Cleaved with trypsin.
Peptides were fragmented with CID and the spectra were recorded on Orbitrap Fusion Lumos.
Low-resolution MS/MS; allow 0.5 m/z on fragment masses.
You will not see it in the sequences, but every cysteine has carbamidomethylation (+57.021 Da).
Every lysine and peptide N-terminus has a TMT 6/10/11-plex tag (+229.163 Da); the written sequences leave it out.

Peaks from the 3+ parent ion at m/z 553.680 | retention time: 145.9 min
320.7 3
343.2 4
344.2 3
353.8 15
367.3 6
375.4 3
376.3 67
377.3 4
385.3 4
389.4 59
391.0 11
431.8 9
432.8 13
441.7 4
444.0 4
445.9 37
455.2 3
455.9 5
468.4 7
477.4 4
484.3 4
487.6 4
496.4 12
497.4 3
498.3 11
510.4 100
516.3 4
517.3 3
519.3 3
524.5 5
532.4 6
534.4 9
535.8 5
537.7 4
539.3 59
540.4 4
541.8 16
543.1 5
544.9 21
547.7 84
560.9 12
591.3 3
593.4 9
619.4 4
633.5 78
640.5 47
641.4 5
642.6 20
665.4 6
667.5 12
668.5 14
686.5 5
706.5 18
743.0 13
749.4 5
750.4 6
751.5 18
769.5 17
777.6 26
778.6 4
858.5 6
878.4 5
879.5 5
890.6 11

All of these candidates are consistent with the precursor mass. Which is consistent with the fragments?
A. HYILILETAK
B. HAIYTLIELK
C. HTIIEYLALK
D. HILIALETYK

Option D. How many b and y ions does each candidate match? 3 for A, 3 for B, 4 for C and 19 for D.

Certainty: 0.99
Peak labels: b4^2+ 353.8, b1 367.3, y1 376.3, y1 isotope 377.3, b5^2+ 389.4, y5-18^2+ 432.8, b6^2+ 445.9, y6^2+ 477.4, b7^2+ 510.4, y2 539.3, y2 isotope 540.4, p-18^3+ 547.7, b8^2+ 560.9, b3 593.4, b9-18^2+ 633.5, y3 640.5, y3 isotope 641.4, b9^2+ 642.6, b4 706.5, y4-18 751.5, y4 769.5, b5 777.6, b5 isotope 778.6, b6 890.6